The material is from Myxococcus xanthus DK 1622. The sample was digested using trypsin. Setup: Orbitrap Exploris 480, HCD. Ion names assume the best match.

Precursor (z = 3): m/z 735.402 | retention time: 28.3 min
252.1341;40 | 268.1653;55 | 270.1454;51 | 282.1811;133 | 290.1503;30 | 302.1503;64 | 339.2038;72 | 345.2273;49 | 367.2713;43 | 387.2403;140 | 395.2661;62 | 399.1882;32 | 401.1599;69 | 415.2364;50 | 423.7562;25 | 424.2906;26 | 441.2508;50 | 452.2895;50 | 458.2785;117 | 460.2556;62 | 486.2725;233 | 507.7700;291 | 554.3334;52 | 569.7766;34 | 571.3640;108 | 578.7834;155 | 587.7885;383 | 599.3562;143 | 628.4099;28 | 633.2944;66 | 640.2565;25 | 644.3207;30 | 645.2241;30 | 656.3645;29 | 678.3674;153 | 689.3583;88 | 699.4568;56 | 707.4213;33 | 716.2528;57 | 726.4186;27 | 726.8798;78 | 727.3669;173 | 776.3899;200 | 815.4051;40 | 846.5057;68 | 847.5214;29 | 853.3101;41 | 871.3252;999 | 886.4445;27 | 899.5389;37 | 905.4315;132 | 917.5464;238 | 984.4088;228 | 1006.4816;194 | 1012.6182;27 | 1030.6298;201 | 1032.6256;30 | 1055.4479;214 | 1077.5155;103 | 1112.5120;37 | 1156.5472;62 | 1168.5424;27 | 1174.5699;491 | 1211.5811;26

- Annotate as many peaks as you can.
  345.23	y3 +AVR
460.26	y4 +D
689.36	y6 +TQ
776.39	y7 +S
905.43	y8 +E
1006.48	y9 +T
1077.52	y10 +A
1174.57	y11 +P
587.79	y11^2
846.51	b8
423.76	b8^2
917.55	b9 +A
1030.63	b10 +L
578.78	y11-18^2
424.29	b4-18
899.54	b9-18
1012.62	b10-18
252.13	internal-PAT-18
270.15	internal-PAT
282.18	internal-ALP
290.15	internal-AFA
399.19	internal-PATE

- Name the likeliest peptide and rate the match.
  LKVTSVAFALPATESTQDAVR (prob. 99%)
Looks chimeric with: FGPIAIPEEDGGMH/2 at m/z 735.34, with b3 302.15, y4 401.16, b4 415.24, b5 486.27, b6 599.36, y8 871.33, y9 984.41, y10 1055.45